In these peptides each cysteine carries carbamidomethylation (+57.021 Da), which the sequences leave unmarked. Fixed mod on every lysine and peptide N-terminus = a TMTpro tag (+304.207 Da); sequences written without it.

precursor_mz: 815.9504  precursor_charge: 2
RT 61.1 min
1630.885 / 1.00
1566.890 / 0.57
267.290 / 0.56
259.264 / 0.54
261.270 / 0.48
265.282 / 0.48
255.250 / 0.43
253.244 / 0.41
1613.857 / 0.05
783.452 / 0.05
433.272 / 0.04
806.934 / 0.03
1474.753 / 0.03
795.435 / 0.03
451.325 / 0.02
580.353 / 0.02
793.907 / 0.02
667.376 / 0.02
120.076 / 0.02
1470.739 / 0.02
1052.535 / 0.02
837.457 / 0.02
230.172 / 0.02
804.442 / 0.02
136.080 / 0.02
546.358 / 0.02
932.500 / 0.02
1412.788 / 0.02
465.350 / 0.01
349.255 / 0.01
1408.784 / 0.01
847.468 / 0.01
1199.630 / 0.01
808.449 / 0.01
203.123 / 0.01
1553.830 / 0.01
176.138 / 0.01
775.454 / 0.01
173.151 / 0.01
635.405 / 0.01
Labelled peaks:
| m/z | ion |
|---|---|
| 451.33 | y1 +K |
| 433.27 | b1 +Q |
| 546.36 | b2 +I |
| 804.44 | b4 +EE |
| 932.50 | b5 +Q |
| 635.41 | y3-CH4SO |
Candidate sequences:
#1 QIEEQTM(+15.99)K, probability 0.90
PTMs: oxidation on M7
Molecular formula: C57[13C]14H121N13[15N]4O23S
Bonds covered: 5 of 7
Precursor neutral mass: 1629.886 Da
Order not shown by the fragments: T6-M7
Likely co-fragmented peptide: QFSQQEEK (2+, m/z 816.45): b3 667.38, b4 795.44, b6 1052.54, y7 1199.63

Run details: The sample derives from Cricetulus griseus. Digestion was done with trypsin. Tandem mass spectra were obtained on timsTOF Pro.